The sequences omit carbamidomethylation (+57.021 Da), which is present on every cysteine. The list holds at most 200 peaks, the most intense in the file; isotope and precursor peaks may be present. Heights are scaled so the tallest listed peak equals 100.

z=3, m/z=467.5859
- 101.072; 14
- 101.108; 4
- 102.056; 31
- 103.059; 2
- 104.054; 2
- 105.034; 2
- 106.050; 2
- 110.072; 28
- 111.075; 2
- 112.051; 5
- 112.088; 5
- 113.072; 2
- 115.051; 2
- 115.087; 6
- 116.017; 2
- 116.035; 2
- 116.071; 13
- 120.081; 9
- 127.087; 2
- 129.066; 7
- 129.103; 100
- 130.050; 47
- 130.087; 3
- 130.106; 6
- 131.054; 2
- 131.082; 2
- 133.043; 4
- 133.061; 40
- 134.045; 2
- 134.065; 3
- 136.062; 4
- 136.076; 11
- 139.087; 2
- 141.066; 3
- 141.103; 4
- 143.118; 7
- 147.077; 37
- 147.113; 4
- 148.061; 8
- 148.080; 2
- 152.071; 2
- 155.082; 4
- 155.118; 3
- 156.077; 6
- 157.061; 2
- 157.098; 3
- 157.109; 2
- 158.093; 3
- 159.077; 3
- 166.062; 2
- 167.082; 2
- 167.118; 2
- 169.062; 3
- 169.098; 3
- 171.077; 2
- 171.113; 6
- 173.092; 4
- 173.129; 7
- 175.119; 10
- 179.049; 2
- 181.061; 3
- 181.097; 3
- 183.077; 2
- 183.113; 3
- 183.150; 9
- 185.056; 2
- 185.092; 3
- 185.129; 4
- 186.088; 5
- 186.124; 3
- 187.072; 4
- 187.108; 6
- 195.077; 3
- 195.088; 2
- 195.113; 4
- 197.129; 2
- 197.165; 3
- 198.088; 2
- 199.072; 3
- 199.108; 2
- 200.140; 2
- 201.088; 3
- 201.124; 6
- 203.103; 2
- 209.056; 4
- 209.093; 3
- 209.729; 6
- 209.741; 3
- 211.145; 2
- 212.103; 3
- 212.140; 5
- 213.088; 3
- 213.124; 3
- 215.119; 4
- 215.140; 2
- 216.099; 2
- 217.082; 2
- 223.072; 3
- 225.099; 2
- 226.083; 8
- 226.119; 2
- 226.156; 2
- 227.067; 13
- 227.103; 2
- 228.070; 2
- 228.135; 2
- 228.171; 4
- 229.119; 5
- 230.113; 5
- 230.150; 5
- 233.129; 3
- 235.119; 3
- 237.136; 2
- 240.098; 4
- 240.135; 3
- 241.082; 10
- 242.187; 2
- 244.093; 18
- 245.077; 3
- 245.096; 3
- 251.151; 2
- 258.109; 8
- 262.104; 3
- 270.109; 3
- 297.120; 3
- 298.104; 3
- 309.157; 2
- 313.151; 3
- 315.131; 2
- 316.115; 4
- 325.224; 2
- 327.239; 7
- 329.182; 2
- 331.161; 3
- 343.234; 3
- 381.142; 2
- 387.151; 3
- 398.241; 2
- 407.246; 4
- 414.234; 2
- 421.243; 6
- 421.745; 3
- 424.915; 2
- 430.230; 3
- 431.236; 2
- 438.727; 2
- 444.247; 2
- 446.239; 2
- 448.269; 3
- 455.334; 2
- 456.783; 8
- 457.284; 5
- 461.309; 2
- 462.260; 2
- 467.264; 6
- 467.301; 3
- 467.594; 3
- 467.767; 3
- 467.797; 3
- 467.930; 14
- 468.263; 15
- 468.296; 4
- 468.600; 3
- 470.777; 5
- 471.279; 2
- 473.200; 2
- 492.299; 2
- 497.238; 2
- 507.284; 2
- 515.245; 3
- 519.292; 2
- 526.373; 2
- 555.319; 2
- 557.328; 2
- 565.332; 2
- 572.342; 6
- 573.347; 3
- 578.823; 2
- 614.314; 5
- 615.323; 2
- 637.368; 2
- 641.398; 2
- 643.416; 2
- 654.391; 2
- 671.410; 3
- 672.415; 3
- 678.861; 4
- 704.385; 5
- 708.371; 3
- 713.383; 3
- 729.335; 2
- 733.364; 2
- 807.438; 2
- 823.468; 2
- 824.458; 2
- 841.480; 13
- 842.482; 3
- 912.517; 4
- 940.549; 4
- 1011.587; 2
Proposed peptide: KVVKADEAVANEQ (0.90)
Molecular formula: C59H101N17O22
Calculated monoisotopic mass: 1399.7307 Da
Mass error: +3.7 ppm
Cleavages seen: 9 of 12
Annotation: 101.072 [imm(Q)], 101.108 [a1], 102.056 [imm(E)], 103.059 [imm(E) M+1], 129.066 [y1-18], 130.050 [y1-17], 131.054 [y1-17 M+1], 147.077 [y1], 148.080 [y1 M+1], 155.118 [b3-18^2], 211.145 [b2-17], 228.171 [b2], 258.109 [y2-18], 327.239 [b3], 421.243 [b8^2], 421.745 [b8^2 M+1], 455.334 [b4], 462.260 [b9-17^2], 470.777 [b9^2], 471.279 [b9^2 M+1], 526.373 [b5], 641.398 [b6], 823.468 [b8-18], 824.458 [b8-17], 841.480 [b8], 842.482 [b8 M+1], 940.549 [b9], 1011.587 [b10]

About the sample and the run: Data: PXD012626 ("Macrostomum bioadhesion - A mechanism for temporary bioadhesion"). The sample material stems from Macrostomum lignano. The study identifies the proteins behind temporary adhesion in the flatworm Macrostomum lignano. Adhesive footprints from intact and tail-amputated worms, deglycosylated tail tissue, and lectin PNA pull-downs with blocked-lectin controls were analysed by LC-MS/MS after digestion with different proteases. Recorded for this sample: strain: DV1; material: tail tissue; extract: deglycosylated. Proteolytic enzyme: Lys-N. Acquired on Q Exactive with HCD.